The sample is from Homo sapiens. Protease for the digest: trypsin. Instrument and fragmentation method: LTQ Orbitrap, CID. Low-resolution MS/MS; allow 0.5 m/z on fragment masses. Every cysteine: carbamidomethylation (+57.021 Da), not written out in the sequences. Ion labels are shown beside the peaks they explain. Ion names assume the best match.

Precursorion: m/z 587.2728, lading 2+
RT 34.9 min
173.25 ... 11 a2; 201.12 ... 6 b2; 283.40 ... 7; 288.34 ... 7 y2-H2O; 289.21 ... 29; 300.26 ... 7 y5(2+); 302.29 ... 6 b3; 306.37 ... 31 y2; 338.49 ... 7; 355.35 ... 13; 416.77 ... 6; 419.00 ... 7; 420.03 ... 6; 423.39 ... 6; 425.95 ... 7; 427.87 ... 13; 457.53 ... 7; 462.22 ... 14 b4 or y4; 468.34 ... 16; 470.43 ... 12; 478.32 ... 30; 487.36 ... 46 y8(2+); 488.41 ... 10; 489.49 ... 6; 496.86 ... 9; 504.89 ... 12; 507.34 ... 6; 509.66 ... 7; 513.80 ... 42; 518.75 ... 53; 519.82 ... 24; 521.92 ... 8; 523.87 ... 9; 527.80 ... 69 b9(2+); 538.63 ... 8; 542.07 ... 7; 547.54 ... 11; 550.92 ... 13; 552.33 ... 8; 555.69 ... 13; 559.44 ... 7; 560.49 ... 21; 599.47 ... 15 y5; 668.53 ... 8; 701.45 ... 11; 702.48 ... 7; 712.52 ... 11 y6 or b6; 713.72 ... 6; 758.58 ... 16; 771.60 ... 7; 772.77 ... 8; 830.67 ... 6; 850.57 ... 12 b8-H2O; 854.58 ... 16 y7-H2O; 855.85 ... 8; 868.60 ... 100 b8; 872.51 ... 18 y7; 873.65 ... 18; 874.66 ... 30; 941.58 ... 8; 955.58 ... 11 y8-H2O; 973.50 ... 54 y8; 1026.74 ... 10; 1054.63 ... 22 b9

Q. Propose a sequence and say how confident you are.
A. SITCIHGVWT [99%]

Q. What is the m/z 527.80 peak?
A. The identity of the m/z 527.80 peak is b9(2+): the first 9 residues (SITCIHGVW), charge 2+.